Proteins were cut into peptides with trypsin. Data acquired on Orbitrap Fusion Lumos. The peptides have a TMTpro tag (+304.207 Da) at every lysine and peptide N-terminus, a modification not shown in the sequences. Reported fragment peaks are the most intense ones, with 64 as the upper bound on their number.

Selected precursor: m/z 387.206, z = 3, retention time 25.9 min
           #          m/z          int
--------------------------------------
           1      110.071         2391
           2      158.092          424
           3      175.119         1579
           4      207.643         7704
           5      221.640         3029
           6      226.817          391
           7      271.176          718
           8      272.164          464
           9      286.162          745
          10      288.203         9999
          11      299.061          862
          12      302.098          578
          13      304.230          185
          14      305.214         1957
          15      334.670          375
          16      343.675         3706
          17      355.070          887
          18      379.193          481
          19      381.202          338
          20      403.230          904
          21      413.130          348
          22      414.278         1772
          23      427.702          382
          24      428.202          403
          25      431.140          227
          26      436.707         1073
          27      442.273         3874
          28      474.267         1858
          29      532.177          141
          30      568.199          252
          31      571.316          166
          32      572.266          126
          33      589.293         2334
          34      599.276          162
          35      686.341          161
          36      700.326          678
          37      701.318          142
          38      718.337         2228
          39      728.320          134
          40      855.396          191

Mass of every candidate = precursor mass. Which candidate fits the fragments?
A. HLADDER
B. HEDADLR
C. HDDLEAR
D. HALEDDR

B.

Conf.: 0.99
Ions assigned: 288.203 -> y2; 442.273 -> b1; 343.675 -> b3^2; 221.640 -> b1^2; 110.071 -> imm. H; 589.293 -> y5; 718.337 -> y6; 305.214 -> tag ion; 474.267 -> y4; 414.278 -> a1; 175.119 -> y1; 436.707 -> b5^2; 403.230 -> y3; 286.162 -> b2^2; 271.176 -> y2-NH3; 700.326 -> y6-H2O; 302.098 -> internal DAD; 379.193 -> b4^2; 158.092 -> y1-NH3; 428.202 -> b5-H2O^2 isotope; 427.702 -> b5-H2O^2; 334.670 -> b3-H2O^2; 381.202 -> precursor-H2O^3; 431.140 -> internal EDAD; 571.316 -> b2; 686.341 -> b3; 572.266 -> y5-NH3